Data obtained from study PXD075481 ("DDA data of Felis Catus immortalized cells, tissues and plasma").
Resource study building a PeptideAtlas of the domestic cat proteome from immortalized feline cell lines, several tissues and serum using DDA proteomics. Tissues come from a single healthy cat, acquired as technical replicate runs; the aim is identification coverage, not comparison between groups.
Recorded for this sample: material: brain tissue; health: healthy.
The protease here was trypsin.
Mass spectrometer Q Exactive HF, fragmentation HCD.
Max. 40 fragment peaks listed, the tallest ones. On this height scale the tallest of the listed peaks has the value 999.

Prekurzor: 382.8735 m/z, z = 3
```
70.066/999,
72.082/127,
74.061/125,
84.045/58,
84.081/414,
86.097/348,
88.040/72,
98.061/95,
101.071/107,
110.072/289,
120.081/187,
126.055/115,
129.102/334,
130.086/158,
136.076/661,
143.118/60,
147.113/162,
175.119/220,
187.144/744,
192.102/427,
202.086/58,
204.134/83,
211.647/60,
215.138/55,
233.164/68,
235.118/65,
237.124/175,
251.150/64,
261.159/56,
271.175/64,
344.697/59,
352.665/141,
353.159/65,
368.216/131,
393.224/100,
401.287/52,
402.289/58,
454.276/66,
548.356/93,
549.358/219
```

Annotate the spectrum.
y1 +K at 147.113, y1(2+) at 74.061, y2 +G at 204.134, y4 +HL at 454.276, y6(2+) +PH at 344.697, y7(2+) +P at 393.224, y1-18 at 129.102, y1-17 at 130.086, a2 at 237.124, int(PH) at 235.118, int(HL) at 251.150, Imm-P at 70.066, Imm-K-17 at 84.081, Imm-L/I at 86.097, Imm-H at 110.072, Imm-Y at 136.076

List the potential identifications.
YTPPPHHLGK
Probability: 99%